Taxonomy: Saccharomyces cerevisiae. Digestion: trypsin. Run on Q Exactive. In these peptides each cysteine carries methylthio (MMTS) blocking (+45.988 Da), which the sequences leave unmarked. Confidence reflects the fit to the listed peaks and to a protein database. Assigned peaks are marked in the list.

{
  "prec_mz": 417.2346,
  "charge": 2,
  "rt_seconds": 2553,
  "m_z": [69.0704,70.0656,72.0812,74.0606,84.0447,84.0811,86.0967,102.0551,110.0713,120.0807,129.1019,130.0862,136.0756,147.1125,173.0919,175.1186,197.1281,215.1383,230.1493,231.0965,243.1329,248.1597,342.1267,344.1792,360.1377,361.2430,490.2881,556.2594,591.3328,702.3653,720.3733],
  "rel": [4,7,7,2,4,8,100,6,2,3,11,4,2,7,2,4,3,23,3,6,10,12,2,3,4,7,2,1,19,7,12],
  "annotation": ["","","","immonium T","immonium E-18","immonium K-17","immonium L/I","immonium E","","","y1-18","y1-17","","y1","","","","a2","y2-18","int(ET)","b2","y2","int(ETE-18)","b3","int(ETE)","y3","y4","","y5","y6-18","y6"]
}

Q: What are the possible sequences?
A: IETELTK - 99%

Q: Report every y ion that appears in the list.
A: y1, y2, y3, y4, y5 and y6.